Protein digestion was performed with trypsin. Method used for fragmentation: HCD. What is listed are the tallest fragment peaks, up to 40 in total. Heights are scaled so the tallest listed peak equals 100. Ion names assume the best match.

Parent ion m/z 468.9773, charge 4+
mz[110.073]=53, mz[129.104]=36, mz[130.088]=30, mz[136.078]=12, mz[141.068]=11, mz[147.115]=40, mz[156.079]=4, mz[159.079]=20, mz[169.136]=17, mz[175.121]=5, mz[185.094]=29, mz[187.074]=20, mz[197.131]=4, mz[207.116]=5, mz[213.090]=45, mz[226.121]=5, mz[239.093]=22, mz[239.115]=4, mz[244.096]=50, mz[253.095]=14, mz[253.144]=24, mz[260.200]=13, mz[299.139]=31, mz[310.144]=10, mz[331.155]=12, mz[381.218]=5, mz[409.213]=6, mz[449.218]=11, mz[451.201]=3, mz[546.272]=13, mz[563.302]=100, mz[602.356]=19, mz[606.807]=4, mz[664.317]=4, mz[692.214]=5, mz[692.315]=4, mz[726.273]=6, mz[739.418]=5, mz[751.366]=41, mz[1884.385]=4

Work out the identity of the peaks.
imm H = 110.073 | y1-H2O = 129.104 | y1-NH3 = 130.088 | y1 = 147.115 | a2 = 185.094 | b2 = 213.090 | y2 = 260.200 | b3 = 310.144 | b6++ = 331.155 | a4 = 381.218 | b4 = 409.213 | int. DPVH = 449.218 | b5 = 546.272 | y5 = 602.356 | y10++ = 606.807 | y11++ = 664.317 | y6 = 739.418

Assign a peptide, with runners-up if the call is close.
PDPVHN[+0.9840]NEETHDQVLK, 85% or PDPVHNN[+0.9840]EETHDQVLK, 10%

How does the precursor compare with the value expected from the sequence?
Theory gives m/z 468.9735; the error is then +8.1 ppm.

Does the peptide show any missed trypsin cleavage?
The peptide contains none.

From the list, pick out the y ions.
y1, y2, y5, y6, y10 and y11.

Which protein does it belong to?
Large ribosomal subunit protein mL42 (MRPL42, Q9Y6G3), residues 78 to 93.